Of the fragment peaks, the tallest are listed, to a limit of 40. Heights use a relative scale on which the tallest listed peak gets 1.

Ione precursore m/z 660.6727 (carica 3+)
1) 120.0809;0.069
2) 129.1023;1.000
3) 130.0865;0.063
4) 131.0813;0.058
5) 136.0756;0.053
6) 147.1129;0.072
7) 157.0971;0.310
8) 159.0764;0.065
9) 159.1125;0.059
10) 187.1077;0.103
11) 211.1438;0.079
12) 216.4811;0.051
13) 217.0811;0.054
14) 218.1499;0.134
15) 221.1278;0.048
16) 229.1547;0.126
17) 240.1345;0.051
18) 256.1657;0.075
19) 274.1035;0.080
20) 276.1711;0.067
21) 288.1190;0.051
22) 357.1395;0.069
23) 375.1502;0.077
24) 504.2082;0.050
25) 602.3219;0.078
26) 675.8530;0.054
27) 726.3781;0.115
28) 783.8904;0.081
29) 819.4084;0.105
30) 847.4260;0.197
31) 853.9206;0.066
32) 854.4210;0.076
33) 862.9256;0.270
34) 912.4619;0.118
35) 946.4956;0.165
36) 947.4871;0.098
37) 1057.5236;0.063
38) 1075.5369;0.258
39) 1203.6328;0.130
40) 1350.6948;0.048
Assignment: GVVSADTFKEVSQREEAK (prob. 99%)
PTMs: none
Elemental formula: C84H138N24O31
Share of listed intensity explained: 87%
Precursor neutral mass: 1978.996 Da
Stretches of unproven order: G1-V2, S12-E16
Matched peaks:
120.0809	Imm-F
129.1023	a2
130.0865	y1-NH3
131.0813	SA-CO internal
147.1129	y1
157.0971	b2
159.0764	SA internal
159.1125	VS-CO internal
187.1077	VS internal
217.0811	DT internal
218.1499	y2
256.1657	b3
274.1035	SAD internal
276.1711	FK internal
288.1190	ADT internal
375.1502	SADT internal
602.3219	y10++
675.8530	y11++
726.3781	y12++
783.8904	y13++
819.4084	y14++
847.4260	y7
853.9206	y15-H2O++
854.4210	y15-NH3++
862.9256	y15++
912.4619	y16++
946.4956	y8
1057.5236	y9-H2O
1075.5369	y9
1203.6328	y10
1350.6948	y11

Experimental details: Sample details: organism: Alternaria alternata; material: resting conidia. Proteins were cut into peptides with trypsin. The instrument used was Q Exactive.